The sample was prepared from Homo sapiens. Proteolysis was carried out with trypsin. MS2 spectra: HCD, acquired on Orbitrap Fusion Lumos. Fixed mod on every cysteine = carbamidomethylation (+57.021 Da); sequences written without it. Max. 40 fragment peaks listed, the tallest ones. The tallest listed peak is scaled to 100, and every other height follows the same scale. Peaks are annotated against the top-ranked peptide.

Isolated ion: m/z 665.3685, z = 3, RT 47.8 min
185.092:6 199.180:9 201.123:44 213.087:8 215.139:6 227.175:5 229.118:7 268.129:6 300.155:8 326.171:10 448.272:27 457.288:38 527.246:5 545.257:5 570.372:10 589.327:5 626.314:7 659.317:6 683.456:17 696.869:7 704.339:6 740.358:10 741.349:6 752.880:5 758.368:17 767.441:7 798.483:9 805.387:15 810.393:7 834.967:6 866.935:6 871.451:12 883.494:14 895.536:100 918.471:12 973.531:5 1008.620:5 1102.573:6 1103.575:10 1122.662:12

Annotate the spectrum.
457.288 (y4), 570.372 (y5 +L), 683.456 (y6 +L), 798.483 (y7 +D), 895.536 (y8 +P), 448.272 (y8++), 1008.620 (y9 +I), 1122.662 (y10 +N), 834.967 (y16++), 883.494 (y17++ +P), 229.118 (b2 +DL), 326.171 (b3 +P), 201.123 (a2), 185.092 (internal PS), 199.180 (internal LL-CO), 213.087 (internal PD), 227.175 (internal LL), 545.257 (internal PSTATS)

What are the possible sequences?
DLPSTATSVNIPDLLPGRK 99%

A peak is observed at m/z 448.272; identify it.
m/z 448.272 is assigned as y8++, that is, the last 8 residues (PDLLPGRK), charge 2+.

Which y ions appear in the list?
y4, y5, y6, y7, y8, y9, y10, y16 and y17.